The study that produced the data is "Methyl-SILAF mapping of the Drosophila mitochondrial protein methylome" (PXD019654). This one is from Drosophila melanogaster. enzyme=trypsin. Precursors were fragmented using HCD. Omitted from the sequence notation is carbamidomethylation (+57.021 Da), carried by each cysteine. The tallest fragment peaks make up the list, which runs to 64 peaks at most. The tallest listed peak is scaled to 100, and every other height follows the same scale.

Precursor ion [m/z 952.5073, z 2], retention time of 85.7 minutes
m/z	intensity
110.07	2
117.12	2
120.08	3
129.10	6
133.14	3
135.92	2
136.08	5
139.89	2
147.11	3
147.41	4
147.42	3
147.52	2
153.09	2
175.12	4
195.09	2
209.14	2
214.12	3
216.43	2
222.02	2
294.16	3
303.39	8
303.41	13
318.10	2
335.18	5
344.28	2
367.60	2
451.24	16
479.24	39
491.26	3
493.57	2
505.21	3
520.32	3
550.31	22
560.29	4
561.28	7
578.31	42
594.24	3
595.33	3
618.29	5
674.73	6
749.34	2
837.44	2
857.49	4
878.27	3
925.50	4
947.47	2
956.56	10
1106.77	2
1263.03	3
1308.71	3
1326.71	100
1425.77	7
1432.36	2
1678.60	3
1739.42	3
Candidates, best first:
1) VNAGHVPGTDVGPVISAASR (confidence 0.90)
Mods: none
Theoretical neutral mass: 1902.9912 Da
Backbone bonds with an ion: 7 of 19
Neutral mass: 1903.000 Da
Order taken from the database: V1-N2, A3-H5, P7-D10, G12-I15, S16-S19
What each peak is: [(110.07, "immonium H"), (175.12, "y1"), (195.09, "int GH"), (214.12, "b2"), (294.16, "int GHV"), (451.24, "a5"), (479.24, "b5"), (491.26, "y5"), (550.31, "a6"), (560.29, "b6-H2O"), (561.28, "b6-NH3"), (578.31, "b6"), (837.44, "y18-NH3^2"), (857.49, "y9"), (956.56, "y10"), (1308.71, "y14-H2O"), (1326.71, "y14"), (1425.77, "y15")]